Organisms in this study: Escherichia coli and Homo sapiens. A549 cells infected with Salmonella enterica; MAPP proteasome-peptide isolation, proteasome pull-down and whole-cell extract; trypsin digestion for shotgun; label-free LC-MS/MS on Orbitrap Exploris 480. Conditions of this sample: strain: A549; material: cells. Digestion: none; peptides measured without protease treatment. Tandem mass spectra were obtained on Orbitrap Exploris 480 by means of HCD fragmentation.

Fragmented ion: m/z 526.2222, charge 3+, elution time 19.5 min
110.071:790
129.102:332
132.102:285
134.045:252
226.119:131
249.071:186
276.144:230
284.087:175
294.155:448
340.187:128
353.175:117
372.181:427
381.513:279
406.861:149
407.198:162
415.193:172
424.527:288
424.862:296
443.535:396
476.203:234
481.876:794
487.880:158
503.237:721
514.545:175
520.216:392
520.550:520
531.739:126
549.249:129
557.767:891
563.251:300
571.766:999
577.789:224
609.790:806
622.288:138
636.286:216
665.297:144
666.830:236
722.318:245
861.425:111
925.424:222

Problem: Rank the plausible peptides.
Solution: RDGYGRWNHEGDD, confident

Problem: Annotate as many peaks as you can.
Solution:
ion	m/z
H immonium	110.07
y1	134.05
y2	249.07
b6++	353.18
b8++	503.24
parent-H2O+++	520.22
parent-NH3+++	520.55
b9-NH3++	563.25
b9++	571.77
b10++	636.29
b12++	722.32

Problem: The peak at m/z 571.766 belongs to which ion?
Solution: Ion b9++ is the peak at m/z 571.766: the first 9 residues (RDGYGRWNH), charge 2+.